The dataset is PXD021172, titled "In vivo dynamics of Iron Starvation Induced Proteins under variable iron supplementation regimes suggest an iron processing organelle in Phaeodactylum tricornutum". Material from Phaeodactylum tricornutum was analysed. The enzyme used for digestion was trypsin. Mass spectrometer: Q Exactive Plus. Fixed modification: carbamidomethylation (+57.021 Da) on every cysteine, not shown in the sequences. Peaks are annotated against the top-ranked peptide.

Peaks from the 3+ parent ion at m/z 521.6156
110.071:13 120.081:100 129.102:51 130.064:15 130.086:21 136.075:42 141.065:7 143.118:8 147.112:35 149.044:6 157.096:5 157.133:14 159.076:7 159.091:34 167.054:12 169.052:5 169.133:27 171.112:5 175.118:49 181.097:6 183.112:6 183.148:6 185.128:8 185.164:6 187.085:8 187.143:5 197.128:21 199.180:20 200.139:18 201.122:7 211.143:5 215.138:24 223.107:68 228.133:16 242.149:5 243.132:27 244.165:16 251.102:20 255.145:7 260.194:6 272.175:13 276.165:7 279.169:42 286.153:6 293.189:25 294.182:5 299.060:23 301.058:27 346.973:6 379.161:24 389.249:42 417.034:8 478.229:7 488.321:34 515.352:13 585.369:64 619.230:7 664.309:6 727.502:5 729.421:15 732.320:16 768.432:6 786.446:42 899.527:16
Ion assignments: 175.118: y1 +R; 276.165: y2 +T; 389.249: y3 +L; 488.321: y4 +V; 585.369: y5 +P; 293.189: y5(2+); 729.421: y7 +GS; 786.446: y8 +G; 899.527: y9 +L; 251.102: b2 +SY; 379.161: b3 +Q; 478.229: b4 +V; 664.309: b5 +W; 768.432: y8-H2O; 223.107: a2; 143.118: int(LG-CO); 169.133: int(PV-CO); 171.112: int(LG); 187.143: int(LT-CO); 197.128: int(PV); 200.139: int(QV-CO); 215.138: int(LT); 228.133: int(QV); 286.153: int(VW); 136.075: Imm-Y; 159.091: Imm-W
First choice: SYQVWLGGSPVLTR
Est. probability: 0.99
Mods: none
Formula: C72H111N19O20
Intensity explained: 52%
Cleavages seen: 11 of 13
Source protein: assimilatory sulfite reductase (ferredoxin) (PHATRDRAFT_24374, B7FRM6)
Taxon: Phaeodactylum tricornutum
Residues the ladder does not order: S1-Y2, G8-S9